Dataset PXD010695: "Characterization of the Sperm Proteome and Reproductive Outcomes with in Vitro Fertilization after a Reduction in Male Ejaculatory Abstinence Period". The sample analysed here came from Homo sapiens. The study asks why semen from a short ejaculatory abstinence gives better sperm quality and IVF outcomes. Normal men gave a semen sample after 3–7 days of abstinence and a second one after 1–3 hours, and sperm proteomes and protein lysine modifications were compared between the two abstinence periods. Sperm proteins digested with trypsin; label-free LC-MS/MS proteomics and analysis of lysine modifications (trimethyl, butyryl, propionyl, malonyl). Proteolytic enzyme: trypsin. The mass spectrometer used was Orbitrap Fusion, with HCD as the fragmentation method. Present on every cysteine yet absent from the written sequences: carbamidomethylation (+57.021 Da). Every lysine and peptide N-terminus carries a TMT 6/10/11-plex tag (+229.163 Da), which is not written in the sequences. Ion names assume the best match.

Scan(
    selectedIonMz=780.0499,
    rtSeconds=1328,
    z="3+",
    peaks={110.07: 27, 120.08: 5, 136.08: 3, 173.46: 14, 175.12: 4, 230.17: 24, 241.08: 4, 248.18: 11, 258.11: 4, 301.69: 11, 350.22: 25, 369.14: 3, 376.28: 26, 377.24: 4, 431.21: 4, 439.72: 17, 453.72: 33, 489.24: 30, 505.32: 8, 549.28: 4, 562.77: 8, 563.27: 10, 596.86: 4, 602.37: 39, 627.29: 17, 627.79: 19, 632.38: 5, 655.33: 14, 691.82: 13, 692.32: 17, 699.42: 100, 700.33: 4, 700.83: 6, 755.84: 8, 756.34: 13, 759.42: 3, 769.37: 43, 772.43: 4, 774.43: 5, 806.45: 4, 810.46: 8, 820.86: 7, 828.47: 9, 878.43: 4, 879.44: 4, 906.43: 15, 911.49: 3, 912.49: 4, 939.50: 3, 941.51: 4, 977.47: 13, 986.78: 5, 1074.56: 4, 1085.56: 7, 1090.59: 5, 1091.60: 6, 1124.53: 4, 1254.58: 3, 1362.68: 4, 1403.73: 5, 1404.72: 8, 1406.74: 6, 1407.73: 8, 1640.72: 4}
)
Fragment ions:
ion	m/z
y6	699.42
y6^2	350.22
b6	906.43
b7	977.47
b3	563.27
y7	828.47
y7-H2O	810.46
y1	175.12
y15-H2O^2	879.44
a6	878.43
y8-NH3	912.49
Best hit: M(ox)GEQQSAREM(ox)TEVLPSQR
Conf.: 0.90
Modifications: oxidation on M1 and oxidation on M10; Mass error: +1.0 ppm; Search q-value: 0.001; Source protein: SEC14-like protein 4 (SEC14L4, Q9UDX3); Protein positions: 324-341; Organism: Homo sapiens; Order not shown by the fragments: M1-E3, Q4-S6, R8-T11, V13-Q17